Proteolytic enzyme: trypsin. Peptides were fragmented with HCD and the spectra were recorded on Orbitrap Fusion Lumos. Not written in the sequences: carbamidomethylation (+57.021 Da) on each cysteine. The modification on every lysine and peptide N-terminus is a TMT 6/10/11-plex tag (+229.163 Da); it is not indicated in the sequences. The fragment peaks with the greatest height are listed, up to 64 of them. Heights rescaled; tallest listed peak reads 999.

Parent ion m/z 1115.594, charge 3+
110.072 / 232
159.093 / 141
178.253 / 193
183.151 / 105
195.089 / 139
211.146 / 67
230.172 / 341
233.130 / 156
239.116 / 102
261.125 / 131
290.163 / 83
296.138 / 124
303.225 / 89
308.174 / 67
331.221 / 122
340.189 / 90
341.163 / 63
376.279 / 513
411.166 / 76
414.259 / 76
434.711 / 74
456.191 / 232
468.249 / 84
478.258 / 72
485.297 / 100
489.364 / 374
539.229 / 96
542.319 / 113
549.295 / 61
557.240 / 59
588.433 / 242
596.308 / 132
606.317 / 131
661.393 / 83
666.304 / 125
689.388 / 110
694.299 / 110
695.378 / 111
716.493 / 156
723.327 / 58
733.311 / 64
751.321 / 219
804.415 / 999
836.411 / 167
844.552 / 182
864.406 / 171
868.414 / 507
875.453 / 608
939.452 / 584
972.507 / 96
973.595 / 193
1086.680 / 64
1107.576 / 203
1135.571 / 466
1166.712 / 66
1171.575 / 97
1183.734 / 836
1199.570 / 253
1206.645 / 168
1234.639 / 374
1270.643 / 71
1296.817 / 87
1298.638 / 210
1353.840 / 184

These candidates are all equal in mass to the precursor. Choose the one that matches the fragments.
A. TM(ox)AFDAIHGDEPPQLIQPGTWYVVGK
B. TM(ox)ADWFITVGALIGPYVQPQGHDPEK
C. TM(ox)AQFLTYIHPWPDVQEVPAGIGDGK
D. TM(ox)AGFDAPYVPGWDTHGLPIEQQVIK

It's D: TM(ox)AGFDAPYVPGWDTHGLPIEQQVIK. A count of matched b and y ions gives 4 for A, 4 for B, 4 for C and 18 for D.

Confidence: 0.99
Annotation: 110.072 = imm H; 159.093 = imm W; 183.151 = int LP-28; 195.089 = int HG; 211.146 = int LP; 230.172 = tag ion; 233.130 = int PY-28; 239.116 = int TH; 261.125 = int PY; 296.138 = int THG; 303.225 = a1; 308.174 = int HGL; 331.221 = b1; 340.189 = int PIE; 341.163 = int PGW; 376.279 = y1; 411.166 = int DTHG; 414.259 = b2-64; 456.191 = int PGWD; 468.249 = int PIEQ; 478.258 = b2; 485.297 = b3-64; 489.364 = y2; 542.319 = b4-64; 549.295 = b3; 557.240 = int PGWDT; 588.433 = y3; 596.308 = int PIEQQ; 606.317 = b4; 689.388 = b5-64; 694.299 = int PGWDTH; 695.378 = int PIEQQV; 716.493 = y4; 804.415 = b6-64; 844.552 = y5; 868.414 = b6; 875.453 = b7-64; 939.452 = b7; 972.507 = b8-64; 973.595 = y6; 1086.680 = y7; 1135.571 = b9-64; 1166.712 = y8-17; 1171.575 = a9; 1183.734 = y8; 1199.570 = b9; 1234.639 = b10-64; 1270.643 = a10; 1296.817 = y9; 1298.638 = b10; 1353.840 = y10